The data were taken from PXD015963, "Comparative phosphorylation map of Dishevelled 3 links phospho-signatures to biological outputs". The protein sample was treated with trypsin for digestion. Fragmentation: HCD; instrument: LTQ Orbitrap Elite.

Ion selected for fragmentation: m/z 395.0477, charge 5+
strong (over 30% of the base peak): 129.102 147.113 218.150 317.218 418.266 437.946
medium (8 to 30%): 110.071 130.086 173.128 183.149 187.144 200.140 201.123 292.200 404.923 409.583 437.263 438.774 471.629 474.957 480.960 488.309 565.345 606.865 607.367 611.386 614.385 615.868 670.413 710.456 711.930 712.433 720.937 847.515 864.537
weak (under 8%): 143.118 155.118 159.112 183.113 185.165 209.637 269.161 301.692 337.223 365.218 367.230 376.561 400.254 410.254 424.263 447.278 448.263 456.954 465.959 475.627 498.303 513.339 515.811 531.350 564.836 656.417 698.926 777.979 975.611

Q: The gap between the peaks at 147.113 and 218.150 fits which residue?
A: gap=71.037; residue=alanine (A); residue mass=71.037

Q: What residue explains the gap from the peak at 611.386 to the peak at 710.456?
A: The spacing comes out at 99.070. That corresponds to valine (V), residue mass 99.068.

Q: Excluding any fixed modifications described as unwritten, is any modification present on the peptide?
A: Negative.

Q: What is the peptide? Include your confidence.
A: VLREIVHKPGPITLTVAK (99%)

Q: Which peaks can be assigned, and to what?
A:
110.071	immonium H
129.102	y1-H2O
130.086	y1-NH3
147.113	y1
159.112	y3^2
185.165	a2
200.140	y2-H2O
201.123	y2-NH3
209.637	y4^2
218.150	y2
317.218	y3
365.218	internal PGPI
400.254	y4-H2O
409.583	b11^3
418.266	y4
424.263	b7^2
447.278	b12^3
480.960	b13^3
488.309	b8^2
498.303	b4
513.339	y5-H2O
531.350	y5
565.345	b10^2
611.386	b5
614.385	y6-H2O
670.413	b12^2
710.456	b6
711.930	b13-H2O^2
712.433	b13-H2O^2 isotope
720.937	b13^2
847.515	b7
975.611	b8

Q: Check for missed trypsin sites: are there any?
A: 1, located after R3.